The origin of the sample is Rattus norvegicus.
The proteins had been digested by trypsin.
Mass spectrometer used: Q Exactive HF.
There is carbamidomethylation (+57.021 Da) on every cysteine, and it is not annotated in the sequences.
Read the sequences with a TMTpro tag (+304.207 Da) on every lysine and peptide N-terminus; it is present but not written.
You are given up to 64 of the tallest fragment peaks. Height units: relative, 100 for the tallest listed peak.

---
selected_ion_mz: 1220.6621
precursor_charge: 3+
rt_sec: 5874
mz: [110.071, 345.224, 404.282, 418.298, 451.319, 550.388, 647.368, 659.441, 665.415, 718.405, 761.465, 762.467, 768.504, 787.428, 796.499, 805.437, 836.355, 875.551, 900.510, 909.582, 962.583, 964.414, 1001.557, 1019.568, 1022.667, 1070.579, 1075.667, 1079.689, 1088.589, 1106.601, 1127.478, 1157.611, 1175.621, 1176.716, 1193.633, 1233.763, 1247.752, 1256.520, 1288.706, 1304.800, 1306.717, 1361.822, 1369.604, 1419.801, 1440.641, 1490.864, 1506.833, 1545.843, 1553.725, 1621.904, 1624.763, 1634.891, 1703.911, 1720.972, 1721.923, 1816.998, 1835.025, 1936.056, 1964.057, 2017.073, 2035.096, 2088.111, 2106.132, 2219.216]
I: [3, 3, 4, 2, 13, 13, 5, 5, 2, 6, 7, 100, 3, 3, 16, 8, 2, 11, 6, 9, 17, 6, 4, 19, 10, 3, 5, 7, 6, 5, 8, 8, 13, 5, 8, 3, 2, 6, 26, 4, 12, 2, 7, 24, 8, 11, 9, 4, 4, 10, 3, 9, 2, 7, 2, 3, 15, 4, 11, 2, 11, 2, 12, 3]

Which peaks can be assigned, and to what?
y1 +K 451.32; y2 +V 550.39; y3 +D 665.42; y4 +P 762.47; y5 +I 875.55; y6 +S 962.58; y7 +L 1075.67; y8 +T 1176.72; y9 +A 1247.75; b1 +V 404.28; b3 +QD 647.37; b4 +A 718.41; b5 +S 805.44; b7 +LT 1019.57; b8 +S 1106.60; b9 +S 1193.63; b10 +I 1306.72; b11 +L 1419.80; b12 +S 1506.83; b14 +GA 1634.89; b15 +S 1721.92; b17 +LT 1936.06; b5-H2O 787.43; b6-H2O 900.51; b7-H2O 1001.56; b8-H2O 1088.59; b9-H2O 1175.62; b10-H2O 1288.71; b13-H2O 1545.84; b15-H2O 1703.91; b16-H2O 1817.00

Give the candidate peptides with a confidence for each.
* VQDASLTSSILSGASLTDSTSSATLSIPDVK (almost certain)